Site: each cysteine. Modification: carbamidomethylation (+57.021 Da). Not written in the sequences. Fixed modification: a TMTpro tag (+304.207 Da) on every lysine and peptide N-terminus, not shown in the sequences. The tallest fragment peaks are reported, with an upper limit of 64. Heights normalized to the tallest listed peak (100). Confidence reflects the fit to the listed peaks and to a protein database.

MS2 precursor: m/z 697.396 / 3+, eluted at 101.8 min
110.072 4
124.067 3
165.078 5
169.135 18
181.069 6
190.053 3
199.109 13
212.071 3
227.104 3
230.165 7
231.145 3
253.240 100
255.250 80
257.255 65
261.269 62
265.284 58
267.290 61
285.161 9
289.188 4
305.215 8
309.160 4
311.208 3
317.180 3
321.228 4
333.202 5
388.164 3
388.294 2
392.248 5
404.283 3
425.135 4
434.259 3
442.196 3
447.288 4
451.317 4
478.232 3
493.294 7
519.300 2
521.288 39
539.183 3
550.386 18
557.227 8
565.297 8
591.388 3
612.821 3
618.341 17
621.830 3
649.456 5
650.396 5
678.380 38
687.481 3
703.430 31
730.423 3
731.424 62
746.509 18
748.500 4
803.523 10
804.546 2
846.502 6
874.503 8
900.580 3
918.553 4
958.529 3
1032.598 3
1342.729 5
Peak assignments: 305.215 (cleaved tag) | 392.248 (b1+) | 493.294 (a2+) | 521.288 (b2+) | 550.386 (y2+) | 618.341 (b3+) | 649.456 (y3+) | 703.430 (a4+) | 731.424 (b4+) | 746.509 (y4+) | 803.523 (y5+) | 918.553 (y6+) | 1032.598 (y7+)
Best match: SEPIPETNDGPVKV
Posterior probability: 0.99
Mods: only the fixed ones; Chemical formula: C80[13C]14H154N18[15N]4O30; Cleavages seen: 10 of 13; Observed mass: 2089.166 Da; Specificity: one end was not made by the enzyme; Order not shown by the fragments: P5-T7, K13-V14

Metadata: Sampled organism(s): Cricetulus griseus. The sample: run type: fraction series; strain: CHO-K1 GS; material: cells; extract: tryptic peptides, high pH reversed-phase fraction; fraction: fraction 1. Cleavage enzyme: trypsin. The mass spectrometer used for acquisition was timsTOF Pro.